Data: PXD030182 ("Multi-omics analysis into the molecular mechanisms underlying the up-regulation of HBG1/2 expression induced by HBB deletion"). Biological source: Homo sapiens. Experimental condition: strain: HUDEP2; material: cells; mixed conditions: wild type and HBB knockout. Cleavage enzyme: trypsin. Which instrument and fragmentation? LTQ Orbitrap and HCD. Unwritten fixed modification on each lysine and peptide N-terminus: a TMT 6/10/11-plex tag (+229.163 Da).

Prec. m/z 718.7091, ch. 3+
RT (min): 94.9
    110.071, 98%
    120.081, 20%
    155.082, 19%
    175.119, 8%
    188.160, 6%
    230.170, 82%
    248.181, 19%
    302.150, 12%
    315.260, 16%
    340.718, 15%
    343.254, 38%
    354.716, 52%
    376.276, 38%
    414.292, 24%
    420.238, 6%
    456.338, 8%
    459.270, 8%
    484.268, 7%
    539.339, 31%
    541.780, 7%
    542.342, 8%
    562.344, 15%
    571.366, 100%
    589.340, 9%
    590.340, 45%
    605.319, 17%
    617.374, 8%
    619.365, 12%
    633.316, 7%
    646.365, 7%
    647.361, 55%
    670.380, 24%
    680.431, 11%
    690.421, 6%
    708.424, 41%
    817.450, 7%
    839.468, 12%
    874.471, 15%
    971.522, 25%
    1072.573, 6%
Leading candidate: LLDHMQN(+0.98)TPGFMYK
How sure: 98%
PTMs: deamidation on N7
Formula: C92[13C]8H154N20[15N]2O26S2
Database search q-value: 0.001
Protein match: ATP-dependent RNA helicase DDX18 (DDX18, Q9NVP1)
Protein positions: 312-325
Protein's organism: Homo sapiens
Observed mass: 2153.105 Da
Assignments: immonium H 110.071 | immonium F 120.081 | int. PG 155.082 | intact tag 230.170 | int. PGF 302.150 | a1 315.260 | b1 343.254 | b4^2 354.716 | y1 376.276 | b5^2 420.238 | b2 456.338 | b6^2 484.268 | y2 539.339 | b7^2 541.780 | b3 571.366 | y3 670.380 | a4 680.431 | b4-H2O 690.421 | b4 708.424 | y4 817.450 | b5 839.468 | y5 874.471 | y6 971.522 | y7 1072.573